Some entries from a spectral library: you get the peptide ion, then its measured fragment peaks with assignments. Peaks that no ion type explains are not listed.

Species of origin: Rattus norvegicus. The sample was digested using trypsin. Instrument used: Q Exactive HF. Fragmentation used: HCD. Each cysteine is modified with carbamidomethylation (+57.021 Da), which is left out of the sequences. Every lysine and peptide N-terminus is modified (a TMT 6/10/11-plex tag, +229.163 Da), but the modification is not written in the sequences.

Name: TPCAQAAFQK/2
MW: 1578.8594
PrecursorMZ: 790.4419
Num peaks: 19
230.171 88 cleaved tag
303.224 25 a1
331.218 100 b1
376.276 30 y1
457.187 7 int(PCAQ)
504.335 15 y2
625.334 12 y9^2
651.402 20 y3
659.344 7 b4
722.441 19 y4
781.433 20 parent-18^2
781.933 25 parent-17^2
787.398 11 b5
793.475 19 y5
858.447 10 b6
929.469 10 b7
992.578 9 y7
1204.595 7 b9
1249.657 60 y9
P(correct): 99%